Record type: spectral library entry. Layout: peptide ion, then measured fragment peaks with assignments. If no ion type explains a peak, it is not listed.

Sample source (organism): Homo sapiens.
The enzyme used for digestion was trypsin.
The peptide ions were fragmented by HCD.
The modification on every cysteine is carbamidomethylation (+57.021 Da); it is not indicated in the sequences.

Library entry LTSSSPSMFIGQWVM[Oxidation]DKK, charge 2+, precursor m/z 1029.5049
BEGIN PEAKS
1. [129.102, 478] <y1-H2O>
2. [147.113, 241] <y1>
3. [167.082, 138] <int. SP-H2O>
4. [185.092, 304] <int. SP>
5. [187.145, 146] <a2>
6. [197.129, 325] <b2-H2O>
7. [215.139, 386] <b2>
8. [257.198, 130] <y2-H2O>
9. [275.208, 682] <y2>
10. [284.161, 571] <b3-H2O>
11. [316.133, 251] <int. PSM>
12. [390.237, 133] <y3>
13. [391.166, 130] <int. M[Oxidation]DK>
14. [463.200, 252] <int. PSMF>
15. [473.272, 261] <y4-CH4SO>
16. [537.273, 462] <y4>
17. [572.342, 335] <y5-CH4SO>
18. [636.338, 140] <y5>
19. [759.898, 431] <y13-CH4SO++>
20. [791.894, 475] <y13++>
21. [822.420, 308] <y6>
22. [943.500, 828] <y8-CH4SO>
23. [997.510, 225] <p-CH4SO++>
24. [998.012, 455] <p-CH4SO++ iso1>
25. [1007.499, 999] <y8>
26. [1056.585, 410] <y9-CH4SO>
27. [1120.578, 300] <y9>
28. [1267.659, 269] <y10>
29. [1518.778, 622] <y13-CH4SO>
30. [1582.768, 536] <y13>
END PEAKS
Match confidence: 0.99